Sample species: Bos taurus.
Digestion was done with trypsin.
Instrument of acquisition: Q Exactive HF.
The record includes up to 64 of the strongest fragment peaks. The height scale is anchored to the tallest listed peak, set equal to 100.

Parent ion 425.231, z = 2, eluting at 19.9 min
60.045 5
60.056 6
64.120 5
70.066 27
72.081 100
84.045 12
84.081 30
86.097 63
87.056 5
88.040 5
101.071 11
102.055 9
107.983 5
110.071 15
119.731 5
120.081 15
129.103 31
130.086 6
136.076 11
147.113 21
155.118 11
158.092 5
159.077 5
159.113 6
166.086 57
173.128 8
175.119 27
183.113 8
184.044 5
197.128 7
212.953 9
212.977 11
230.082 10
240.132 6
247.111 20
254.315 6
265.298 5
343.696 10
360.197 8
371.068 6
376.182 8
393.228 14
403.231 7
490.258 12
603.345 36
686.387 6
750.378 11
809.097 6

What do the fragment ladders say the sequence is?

The 2+ precursor ion, m/z 425.231, has neutral mass 848.447 Da.

y series, read from the C-terminus, starting from water plus a proton (19.018):
y1 147.113: +128.095 = K
y 403.231: +256.118 = possibly Q + Q
y 490.258: +87.027 = S
y 603.345: +113.087 = L/I
y 750.378: +147.033 = M(+15.99)
From the end of the y ladder to the whole peptide (MH+): 99.08 = V

b series, read from the N-terminus, starting from a proton (1.007):
b2 247.111: +246.104 = a mass that would fit M(+15.99) + V
b3 360.197: +113.086 = L/I

Sequence with mass gaps: VM[Oxidation]LS[256.118]K. Read L as L or I.

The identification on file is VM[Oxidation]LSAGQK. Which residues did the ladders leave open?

The gap of 256.118 is AGQ, calculated 256.117.
Peptide mass: 848.443 Da (calculated).

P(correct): 0.98
What each peak is:
* 60.045 = imm S
* 72.081 = imm V
* 84.045 = imm Q-NH3
* 84.081 = imm K-NH3
* 86.097 = imm L/I
* 101.071 = imm Q
* 129.103 = y1-H2O
* 130.086 = y1-NH3
* 147.113 = y1
* 183.113 = b2-CH4SO
* 247.111 = b2
* 360.197 = b3
* 393.228 = prec-CH4SO 2+
* 403.231 = y4
* 490.258 = y5
* 603.345 = y6
* 686.387 = y7-CH4SO
* 750.378 = y7